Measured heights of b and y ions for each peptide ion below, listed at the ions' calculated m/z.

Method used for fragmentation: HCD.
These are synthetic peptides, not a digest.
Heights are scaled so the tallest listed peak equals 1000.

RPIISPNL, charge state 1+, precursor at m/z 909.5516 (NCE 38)
(246.145, 256) = y(2)
(254.161, 256) = b(2)
(343.198, 1000) = y(3)
(367.245, 209) = b(3)
(430.230, 465) = y(4)
(480.329, 233) = b(4)
(567.361, 302) = b(5)
(664.414, 326) = b(6)
(778.457, 791) = b(7)

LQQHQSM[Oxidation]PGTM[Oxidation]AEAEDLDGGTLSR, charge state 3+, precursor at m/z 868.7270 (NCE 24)
(175.119, 20) = y(1)
(242.150, 40) = b(2)
(262.151, 50) = y(2)
(375.235, 30) = y(3)
(435.200, 20) = b(7)(2+)
(476.283, 30) = y(4)
(507.267, 20) = b(4)
(512.237, 20) = b(9)(2+)
(533.304, 40) = y(5)
(562.761, 70) = b(10)(2+)
(567.275, 10) = y(11)(2+)
(590.326, 220) = y(6)
(631.797, 10) = y(12)(2+)
(635.326, 40) = b(5)
(636.279, 100) = b(11)(2+)
(667.315, 20) = y(13)(2+)
(671.798, 130) = b(12)(2+)
(705.353, 300) = y(7)
(722.358, 40) = b(6)
(736.319, 230) = b(13)(2+)
(740.833, 60) = y(14)(2+)
(771.837, 150) = b(14)(2+)
(791.357, 20) = y(15)(2+)
(818.437, 140) = y(8)
(836.359, 100) = b(15)(2+)
(868.394, 580) = y(17)(2+)
(869.393, 1000) = b(7)
(893.872, 110) = b(16)(2+)
(933.464, 250) = y(9)
(941.911, 40) = y(18)(2+)
(950.414, 60) = b(17)(2+)
(1007.928, 50) = b(18)(2+)
(1023.468, 40) = b(9)
(1062.506, 250) = y(10)
(1064.949, 10) = b(20)(2+)
(1124.515, 50) = b(10)
(1133.543, 300) = y(11)
(1262.586, 120) = y(12)
(1271.551, 20) = b(11)
(1333.623, 100) = y(13)
(1342.588, 20) = b(12)
(1480.658, 30) = y(14)

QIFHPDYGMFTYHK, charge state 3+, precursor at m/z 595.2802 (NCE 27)
(147.113, 200) = y(1)
(242.150, 130) = b(2)
(274.645, 40) = y(4)(2+)
(284.172, 220) = y(2)
(348.179, 330) = y(5)(2+)
(413.699, 120) = y(6)(2+)
(442.210, 210) = y(7)(2+)
(447.235, 180) = y(3)
(523.742, 130) = y(8)(2+)
(526.277, 90) = b(4)
(548.283, 510) = y(4)
(629.782, 1000) = y(10)(2+)
(695.351, 880) = y(5)
(698.311, 190) = y(11)(2+)
(771.845, 410) = y(12)(2+)
(819.364, 50) = b(13)(2+)
(826.392, 240) = y(6)
(828.387, 140) = y(13)(2+)
(883.413, 310) = y(7)
(958.442, 110) = b(8)
(1046.476, 290) = y(8)
(1089.482, 50) = b(9)
(1161.503, 80) = y(9)
(1258.556, 310) = y(10)

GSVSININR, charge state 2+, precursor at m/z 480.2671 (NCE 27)
(145.061, 40) = b(2)
(175.119, 40) = y(1)
(244.129, 30) = b(3)
(289.162, 60) = y(2)
(315.190, 20) = y(5)(2+)
(331.161, 80) = b(4)
(358.706, 10) = y(6)(2+)
(402.246, 80) = y(3)
(408.240, 70) = y(7)(2+)
(516.289, 490) = y(4)
(629.373, 320) = y(5)
(716.405, 1000) = y(6)
(815.473, 90) = y(7)

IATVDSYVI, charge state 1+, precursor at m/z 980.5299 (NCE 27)
(185.128, 250) = b(2)
(231.170, 136) = y(2)
(286.176, 727) = b(3)
(385.245, 205) = b(4)
(500.271, 682) = b(5)
(587.304, 500) = b(6)
(750.367, 1000) = b(7)
(849.435, 500) = b(8)

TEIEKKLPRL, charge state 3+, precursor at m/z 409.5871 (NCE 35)
(132.102, 260) = y(1)
(231.098, 300) = b(2)
(288.203, 50) = y(2)
(377.769, 260) = y(6)(2+)
(385.256, 1000) = y(3)
(442.290, 190) = y(7)(2+)
(498.340, 730) = y(4)
(498.832, 230) = y(8)(2+)
(563.353, 90) = y(9)(2+)
(626.435, 910) = y(5)
(754.530, 450) = y(6)
(883.572, 270) = y(7)

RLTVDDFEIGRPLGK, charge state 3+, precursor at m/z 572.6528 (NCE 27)
(147.113, 130) = y(1)
(186.124, 30) = b(3)(2+)
(204.134, 130) = y(2)
(270.192, 10) = b(2)
(293.171, 10) = b(5)(2+)
(314.200, 50) = y(6)(2+)
(317.218, 10) = y(3)
(350.685, 40) = b(6)(2+)
(370.742, 370) = y(7)(2+)
(371.240, 130) = b(3)
(414.271, 100) = y(4)
(424.219, 50) = b(7)(2+)
(435.264, 130) = y(8)(2+)
(470.309, 90) = b(4)
(488.740, 70) = b(8)(2+)
(508.798, 390) = y(9)(2+)
(566.311, 270) = y(10)(2+)
(570.372, 50) = y(5)
(585.336, 210) = b(5)
(623.825, 10) = y(11)(2+)
(627.394, 850) = y(6)
(651.844, 180) = b(11)(2+)
(673.359, 20) = y(12)(2+)
(700.362, 1000) = b(6)
(723.883, 10) = y(13)(2+)
(740.478, 610) = y(7)
(756.912, 300) = b(13)(2+)
(780.425, 30) = y(14)(2+)
(785.423, 320) = b(14)(2+)
(847.431, 440) = b(7)
(869.520, 220) = y(8)
(976.473, 520) = b(8)
(1016.589, 20) = y(9)
(1089.557, 10) = b(9)

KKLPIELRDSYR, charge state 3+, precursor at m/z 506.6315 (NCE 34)
(129.102, 570) = b(2)(2+)
(175.119, 150) = y(1)
(257.197, 60) = b(2)
(338.182, 10) = y(2)
(370.281, 70) = b(3)
(405.217, 230) = y(6)(2+)
(425.214, 150) = y(3)
(469.738, 20) = y(7)(2+)
(526.280, 30) = y(8)(2+)
(540.241, 30) = y(4)
(574.807, 1000) = y(9)(2+)
(631.349, 780) = y(10)(2+)
(695.396, 470) = y(11)(2+)

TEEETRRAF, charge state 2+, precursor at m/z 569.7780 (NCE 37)
(166.086, 219) = y(1)
(231.098, 1000) = b(2)
(237.123, 73) = y(2)
(275.166, 49) = y(4)(2+)
(325.690, 549) = y(5)(2+)
(360.140, 159) = b(3)
(390.212, 415) = y(6)(2+)
(393.224, 244) = y(3)
(451.720, 390) = b(7)(2+)
(454.733, 780) = y(7)(2+)
(487.239, 159) = b(8)(2+)
(489.183, 49) = b(4)
(519.254, 110) = y(8)(2+)
(650.373, 49) = y(5)
(746.332, 49) = b(6)
(908.458, 73) = y(7)

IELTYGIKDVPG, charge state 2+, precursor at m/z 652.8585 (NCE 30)
(173.092, 1000) = y(2)
(243.134, 470) = b(2)
(272.160, 10) = y(3)
(343.198, 50) = y(7)(2+)
(356.218, 70) = b(3)
(457.266, 30) = b(4)
(515.282, 50) = y(5)
(517.282, 20) = b(9)(2+)
(628.366, 10) = y(6)
(677.350, 60) = b(6)
(685.388, 50) = y(7)
(790.435, 20) = b(7)
(848.451, 50) = y(8)
(949.499, 40) = y(9)
(1033.556, 140) = b(9)
(1062.583, 40) = y(10)
(1132.625, 160) = b(10)
(1191.626, 10) = y(11)

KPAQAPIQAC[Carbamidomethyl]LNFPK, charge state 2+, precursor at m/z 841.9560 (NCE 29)
(147.113, 120) = y(1)
(226.155, 310) = b(2)
(244.166, 1000) = y(2)
(297.192, 150) = b(3)
(391.234, 250) = y(3)
(425.251, 60) = b(4)
(453.264, 30) = b(9)(2+)
(496.288, 460) = b(5)
(505.277, 110) = y(4)
(533.279, 90) = b(10)(2+)
(589.821, 50) = b(11)(2+)
(594.316, 90) = y(10)(2+)
(618.361, 60) = y(5)
(629.834, 70) = y(11)(2+)
(646.843, 90) = b(12)(2+)
(693.864, 20) = y(12)(2+)
(706.425, 120) = b(7)
(720.377, 180) = b(13)(2+)
(729.382, 20) = y(13)(2+)
(768.903, 20) = b(14)(2+)
(777.909, 270) = y(14)(2+)
(778.392, 230) = y(6)
(834.483, 110) = b(8)
(849.429, 150) = y(7)
(905.520, 130) = b(9)
(977.487, 130) = y(8)
(1065.551, 90) = b(10)
(1090.571, 60) = y(9)
(1178.635, 110) = b(11)
(1187.624, 990) = y(10)
(1258.661, 360) = y(11)
(1292.678, 200) = b(12)
(1386.720, 150) = y(12)
(1439.746, 460) = b(13)
(1457.757, 180) = y(13)
(1554.810, 110) = y(14)